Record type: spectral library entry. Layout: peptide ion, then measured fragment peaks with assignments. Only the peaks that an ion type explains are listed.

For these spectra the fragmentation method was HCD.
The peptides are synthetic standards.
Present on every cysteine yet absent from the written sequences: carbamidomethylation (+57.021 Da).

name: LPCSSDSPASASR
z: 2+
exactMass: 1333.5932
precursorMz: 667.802
productMz: [133.043, 175.118, 183.149, 211.143, 220.075, 230.096, 248.069, 256.128, 258.090, 262.153, 333.189, 335.101, 345.126, 371.176, 420.222, 547.183, 588.308, 602.255, 611.262, 657.334, 675.341, 790.369, 877.397, 964.434, 1107.446, 1124.461]
int: [1367, 1229, 2197, 1646, 724, 3633, 599, 615, 3828, 692, 520, 508, 517, 1018, 934, 817, 4985, 621, 3752, 681, 9541, 2455, 4050, 10000, 759, 7803]
annotation: ["Imm-C(cam)", "y1", "a2", "b2", "internal-CS-28", "internal-PC-28", "internal-CS", "internal-SPA", "internal-PC", "y2", "y3", "internal-CSS", "internal-PCS", "b3", "y4", "internal-PCSSD", "y6", "y12-18^2", "y12^2", "y7-18", "y7", "y8", "y9", "y10", "y11-17", "y11"]
Assignment confidence: 0.99

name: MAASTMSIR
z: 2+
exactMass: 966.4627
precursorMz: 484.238
productMz: [104.053, 131.082, 159.075, 175.090, 175.118, 203.084, 246.129, 274.122, 295.158, 304.164, 375.235, 506.273, 607.321, 677.331, 694.354, 747.380, 765.391, 836.426]
int: [1929, 125, 231, 5205, 522, 4873, 238, 1627, 275, 246, 654, 999, 1936, 262, 4246, 430, 10000, 5444]
annotation: ["Imm-M", "internal-AS-28", "internal-AS", "a2", "y1", "b2", "a3", "b3", "y5-18^2", "y5^2", "y3", "y4", "y5", "y6-17", "y6", "y7-18", "y7", "y8"]
Assignment confidence: 0.99

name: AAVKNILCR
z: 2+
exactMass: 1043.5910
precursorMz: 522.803
productMz: [115.086, 143.082, 175.119, 228.171, 242.149, 335.152, 370.244, 402.231, 448.234, 451.766, 487.287, 513.803, 514.292, 561.318, 580.346, 597.368, 675.362, 710.456, 803.459, 853.469, 870.486, 902.518]
int: [366, 832, 1056, 1858, 1746, 1054, 1083, 5832, 2305, 9445, 1845, 1340, 7020, 1976, 286, 1235, 10000, 699, 3884, 435, 577, 994]
annotation: ["a2", "b2", "y1", "internal-VK", "b3", "y2", "b4", "y6^2", "y3", "y7^2", "y8^2", "precursor-18^2", "precursor-17^2", "y4", "b6-17", "b6", "y5", "b7", "y6", "b8-17", "b8", "y7"]
Assignment confidence: 0.99